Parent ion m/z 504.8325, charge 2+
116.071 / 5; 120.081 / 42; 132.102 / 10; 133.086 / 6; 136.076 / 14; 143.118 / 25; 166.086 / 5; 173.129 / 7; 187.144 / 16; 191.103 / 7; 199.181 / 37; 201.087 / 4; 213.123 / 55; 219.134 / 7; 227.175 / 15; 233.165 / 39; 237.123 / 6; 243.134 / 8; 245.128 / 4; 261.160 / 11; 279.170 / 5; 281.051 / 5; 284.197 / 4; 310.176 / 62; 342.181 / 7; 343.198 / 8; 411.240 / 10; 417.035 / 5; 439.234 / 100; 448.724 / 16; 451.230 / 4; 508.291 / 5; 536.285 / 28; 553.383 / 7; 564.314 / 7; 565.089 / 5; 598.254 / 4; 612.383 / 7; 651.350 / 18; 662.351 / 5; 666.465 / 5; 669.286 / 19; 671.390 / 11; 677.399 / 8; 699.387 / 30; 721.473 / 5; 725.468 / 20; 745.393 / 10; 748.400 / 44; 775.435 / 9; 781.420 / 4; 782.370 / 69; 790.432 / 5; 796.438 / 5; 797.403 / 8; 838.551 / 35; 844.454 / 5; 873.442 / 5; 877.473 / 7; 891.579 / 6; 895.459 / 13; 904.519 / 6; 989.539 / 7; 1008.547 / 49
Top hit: GILLRLPQV
Estimated confidence: high
Modified residues: none
Elemental formula: C47H85N13O11
Calculated monoisotopic mass: 1007.6492 Da
Precursor error: +1.3 ppm
Matched intensity: 12%
Cleavages seen: 6 of 8
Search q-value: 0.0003
Labelled peaks: a2+ 143.118 | b3+ 284.197 | y3+ 343.198 | b5+ 553.383 | y5+ 612.383 | b6+ 666.465 | y6+ 725.468 | y7+ 838.551 | b8+ 891.579

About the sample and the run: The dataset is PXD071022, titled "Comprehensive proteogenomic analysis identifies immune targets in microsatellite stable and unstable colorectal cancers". The sample comes from Homo sapiens. Sample conditions: material: primary tumor tissue (colon); clinical group: colorectal adenocarcinoma; extract: HLA class I peptides (W6/32 immunoprecipitation). No protease step here; the peptides were measured undigested. The instrument in this experiment was Orbitrap Ascend.